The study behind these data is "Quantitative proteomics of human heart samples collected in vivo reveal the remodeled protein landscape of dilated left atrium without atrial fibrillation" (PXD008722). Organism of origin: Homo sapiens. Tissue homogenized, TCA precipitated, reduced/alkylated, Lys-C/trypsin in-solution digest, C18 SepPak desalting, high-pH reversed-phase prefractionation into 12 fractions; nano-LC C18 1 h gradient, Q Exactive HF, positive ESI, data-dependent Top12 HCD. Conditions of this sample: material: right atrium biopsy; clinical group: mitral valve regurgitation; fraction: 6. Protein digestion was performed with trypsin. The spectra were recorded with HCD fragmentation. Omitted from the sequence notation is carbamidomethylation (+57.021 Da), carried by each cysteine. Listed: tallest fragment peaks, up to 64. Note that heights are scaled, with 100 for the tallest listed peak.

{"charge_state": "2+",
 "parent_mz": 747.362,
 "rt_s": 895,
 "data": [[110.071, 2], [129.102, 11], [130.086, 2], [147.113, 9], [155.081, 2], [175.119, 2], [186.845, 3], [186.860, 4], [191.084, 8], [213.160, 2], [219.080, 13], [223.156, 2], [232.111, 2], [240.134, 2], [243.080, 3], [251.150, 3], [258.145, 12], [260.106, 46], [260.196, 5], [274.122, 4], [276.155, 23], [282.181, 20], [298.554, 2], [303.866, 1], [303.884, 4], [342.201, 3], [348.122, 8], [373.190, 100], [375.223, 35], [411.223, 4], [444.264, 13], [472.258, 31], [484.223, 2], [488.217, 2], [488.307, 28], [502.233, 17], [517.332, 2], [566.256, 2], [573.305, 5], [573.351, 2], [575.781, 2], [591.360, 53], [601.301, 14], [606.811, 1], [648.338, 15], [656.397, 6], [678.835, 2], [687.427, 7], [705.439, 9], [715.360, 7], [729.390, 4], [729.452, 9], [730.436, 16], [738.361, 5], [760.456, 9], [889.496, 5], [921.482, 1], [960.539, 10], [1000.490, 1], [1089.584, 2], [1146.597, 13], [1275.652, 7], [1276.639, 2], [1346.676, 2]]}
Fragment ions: 147.11 (y1 +K) | 260.20 (y2 +I) | 517.33 (y4 +KE) | 760.46 (y7 +GSV) | 889.50 (y8 +E) | 960.54 (y9 +A) | 1089.58 (y10 +E) | 1146.60 (y11 +G) | 1275.65 (y12 +E) | 1346.68 (y13 +A) | 219.08 (b2 +M[Oxidation]A) | 348.12 (b3 +E) | 129.10 (y1-H2O) | 130.09 (y1-NH3) | 472.26 (y9-NH3++) | 155.08 (b2-CH4SO) | 191.08 (a2) | 715.36 (p-CH4SO++) | 738.36 (p-H2O++)
Peptide candidates:
* M[Oxidation]AEGEAEGSVKEIK, probability 99%
Modifications: oxidation on M1 | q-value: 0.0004 | Protein match: Optineurin (OPTN, Q96CV9) | Location: 183-196 | Neutral mass: 1492.709 Da | Residues whose order the peaks leave open: G8-V10, K11-E12